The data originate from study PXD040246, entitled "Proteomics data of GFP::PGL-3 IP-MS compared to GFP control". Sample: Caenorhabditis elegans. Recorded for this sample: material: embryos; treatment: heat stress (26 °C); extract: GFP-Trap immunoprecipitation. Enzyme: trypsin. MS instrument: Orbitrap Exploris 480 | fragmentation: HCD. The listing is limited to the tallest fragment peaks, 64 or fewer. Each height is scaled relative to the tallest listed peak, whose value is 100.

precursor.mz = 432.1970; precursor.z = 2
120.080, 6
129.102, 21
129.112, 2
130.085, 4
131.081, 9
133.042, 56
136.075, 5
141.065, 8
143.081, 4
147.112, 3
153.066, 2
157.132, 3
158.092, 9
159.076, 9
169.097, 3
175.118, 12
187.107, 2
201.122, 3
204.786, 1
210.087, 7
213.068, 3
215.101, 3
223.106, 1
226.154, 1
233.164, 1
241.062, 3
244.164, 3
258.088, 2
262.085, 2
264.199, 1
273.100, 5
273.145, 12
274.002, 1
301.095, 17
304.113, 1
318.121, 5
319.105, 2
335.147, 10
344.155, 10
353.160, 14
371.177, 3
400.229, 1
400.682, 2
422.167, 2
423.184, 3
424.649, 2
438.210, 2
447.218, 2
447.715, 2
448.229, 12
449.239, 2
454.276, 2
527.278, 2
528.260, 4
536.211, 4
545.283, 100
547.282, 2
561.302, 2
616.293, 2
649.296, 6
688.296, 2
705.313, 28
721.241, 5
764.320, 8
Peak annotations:
immonium R	129.112
a(2)	131.081
immonium C(cam)	133.042
b(2)-H2O	141.065
y(1)-NH3	158.092
b(2)	159.076
y(1)	175.118
int C[Carbamidomethyl]P	258.088
int TC[Carbamidomethyl]	262.085
y(4)++	273.145
b(3)-H2O	301.095
y(2)-NH3	318.121
b(3)	319.105
y(2)	335.147
y(5)++	353.160
y(3)	448.229
y(4)-NH3	528.260
y(4)	545.283
y(5)	705.313
Sequence: GTC[Carbamidomethyl]PIC[Carbamidomethyl]R
How sure: 98%
Close rivals: none close
Modified residues: carbamidomethylation on C3 and carbamidomethylation on C6
Calculated monoisotopic mass: 862.3789 Da
Cleavages seen: 5 of 6
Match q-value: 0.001
From protein: RING-type E3 ubiquitin transferase (CELE_F10D7.5, Q7JP67)
Location: 599-605
Protein's organism: Caenorhabditis elegans
Neutral mass: 862.379 Da
Order taken from the database: G1-T2